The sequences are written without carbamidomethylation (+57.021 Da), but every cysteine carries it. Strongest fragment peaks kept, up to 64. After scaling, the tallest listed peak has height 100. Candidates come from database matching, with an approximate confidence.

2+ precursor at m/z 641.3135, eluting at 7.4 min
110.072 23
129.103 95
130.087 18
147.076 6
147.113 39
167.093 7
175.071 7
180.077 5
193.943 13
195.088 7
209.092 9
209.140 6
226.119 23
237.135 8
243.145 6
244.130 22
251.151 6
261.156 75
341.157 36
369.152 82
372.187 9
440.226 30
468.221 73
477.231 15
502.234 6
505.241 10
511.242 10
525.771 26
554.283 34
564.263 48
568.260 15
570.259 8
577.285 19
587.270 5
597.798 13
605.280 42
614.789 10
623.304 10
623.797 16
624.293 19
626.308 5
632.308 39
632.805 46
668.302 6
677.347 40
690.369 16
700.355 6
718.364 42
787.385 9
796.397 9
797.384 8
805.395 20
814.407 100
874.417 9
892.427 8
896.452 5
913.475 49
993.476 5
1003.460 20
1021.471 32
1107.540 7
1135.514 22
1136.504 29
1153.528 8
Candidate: SSGHVHLSSENK (0.99)
Mods: none; Calculated monoisotopic mass: 1280.6109 Da; Share of listed intensity explained: 88%; Bond coverage: 11 of 11; Species: Homo sapiens; Measured neutral mass: 1280.612 Da; Order not fixed by the main ion series: none
Labelled peaks: 110.072 H immonium, 129.103 y1-H2O, 130.087 y1-NH3, 147.076 a2, 147.113 y1, 167.093 internal GH-CO, 175.071 b2, 195.088 internal GH, 209.140 internal HV-CO, 237.135 internal HV, 243.145 y2-H2O, 244.130 y2-NH3, 251.151 internal HL, 261.156 y2, 341.157 a4, 369.152 b4, 372.187 y3-H2O, 440.226 a5, 468.221 b5, 477.231 y4, 502.234 b10-H2O 2+, 511.242 b10 2+, 525.771 y9 2+, 554.283 y10 2+, 564.263 y5, 568.260 b11 2+, 577.285 a6, 587.270 b6-H2O, 597.798 y11 2+, 605.280 b6, 632.308 parent-H2O 2+, 632.805 parent-NH3 2+, 677.347 y6, 690.369 a7, 700.355 b7-H2O, 718.364 b7, 787.385 b8-H2O, 796.397 y7-H2O, 797.384 y7-NH3, 805.395 b8, 814.407 y7, 874.417 b9-H2O, 892.427 b9, 896.452 y8-NH3, 913.475 y8, 993.476 a10, 1003.460 b10-H2O, 1021.471 b10, 1135.514 b11

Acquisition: Sample origin: Homo sapiens. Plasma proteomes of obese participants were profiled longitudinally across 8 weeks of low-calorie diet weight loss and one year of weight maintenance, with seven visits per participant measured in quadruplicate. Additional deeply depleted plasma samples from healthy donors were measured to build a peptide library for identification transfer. Sample conditions: material: blood plasma. Peptides were fragmented with HCD.